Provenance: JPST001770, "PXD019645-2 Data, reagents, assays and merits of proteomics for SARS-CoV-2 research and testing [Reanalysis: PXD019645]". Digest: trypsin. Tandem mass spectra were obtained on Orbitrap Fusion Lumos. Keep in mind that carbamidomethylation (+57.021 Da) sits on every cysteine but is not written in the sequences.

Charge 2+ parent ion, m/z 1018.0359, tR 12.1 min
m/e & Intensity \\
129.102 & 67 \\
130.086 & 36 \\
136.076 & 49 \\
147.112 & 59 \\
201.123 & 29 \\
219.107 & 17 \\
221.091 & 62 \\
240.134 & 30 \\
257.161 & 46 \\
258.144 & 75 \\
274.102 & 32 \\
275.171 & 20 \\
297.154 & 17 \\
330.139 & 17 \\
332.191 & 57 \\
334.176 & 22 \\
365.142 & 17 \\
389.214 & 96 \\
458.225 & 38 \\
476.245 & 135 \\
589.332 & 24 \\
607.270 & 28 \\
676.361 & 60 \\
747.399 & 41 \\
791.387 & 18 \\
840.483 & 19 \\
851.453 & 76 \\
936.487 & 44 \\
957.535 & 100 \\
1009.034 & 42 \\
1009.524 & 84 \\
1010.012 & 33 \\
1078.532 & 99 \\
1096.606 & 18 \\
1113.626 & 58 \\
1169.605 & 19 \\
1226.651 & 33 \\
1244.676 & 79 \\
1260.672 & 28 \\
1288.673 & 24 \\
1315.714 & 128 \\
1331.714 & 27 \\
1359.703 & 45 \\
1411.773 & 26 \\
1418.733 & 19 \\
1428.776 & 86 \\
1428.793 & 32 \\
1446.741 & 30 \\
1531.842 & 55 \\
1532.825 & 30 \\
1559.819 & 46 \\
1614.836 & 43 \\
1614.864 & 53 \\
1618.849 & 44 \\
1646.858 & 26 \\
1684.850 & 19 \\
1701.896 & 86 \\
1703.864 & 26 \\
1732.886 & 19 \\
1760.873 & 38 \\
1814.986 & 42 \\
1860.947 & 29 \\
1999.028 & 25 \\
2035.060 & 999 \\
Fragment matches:
m/z 147.112: y1 +K
m/z 275.171: y2 +Q
m/z 332.191: y3 +G
m/z 389.214: y4 +G
m/z 476.245: y5 +S
m/z 589.332: y6 +L
m/z 676.361: y7 +S
m/z 747.399: y8 +A
m/z 957.535: y10 +PL
m/z 1113.626: y11 +R
m/z 1244.676: y12 +M
m/z 1315.714: y13 +A
m/z 1428.793: y14 +L
m/z 1614.864: y16 +GE
m/z 1701.896: y17 +S
m/z 851.453: y17^2
m/z 1814.986: y18 +I
m/z 221.091: b2 +YG
m/z 334.176: b3 +I
m/z 607.270: b6 +SGE
m/z 791.387: b8 +LA
m/z 1078.532: b10 +MR
m/z 1288.673: b12 +PL
m/z 1359.703: b13 +A
m/z 1446.741: b14 +S
m/z 1559.819: b15 +L
m/z 1646.858: b16 +S
m/z 1703.864: b17 +G
m/z 1760.873: b18 +G
m/z 129.102: y1-H2O
m/z 130.086: y1-NH3
m/z 257.161: y2-H2O
m/z 258.144: y2-NH3
m/z 1096.606: y11-NH3
m/z 1226.651: y12-H2O
m/z 1411.773: y14-NH3
m/z 1684.850: y17-NH3
m/z 1260.672: a12
m/z 1331.714: a13
m/z 1618.849: a16
m/z 1009.034: prec-H2O^2
m/z 1009.524: prec-NH3^2
m/z 2035.060: prec
m/z 201.123: internal IS
m/z 274.102: internal SGE
m/z 330.139: internal SGGQ
m/z 136.076: imm. Y
Likeliest peptide: YGISGELAMRPLASLSGGQK
Probability correct: 99%
Mods: none | Molecular formula: C88H147N25O28S | Backbone bonds with an ion: 16 of 19 | Neutral mass: 2034.057 Da | Residues whose order the peaks leave open: Y1-G2, G5-E6, P11-L12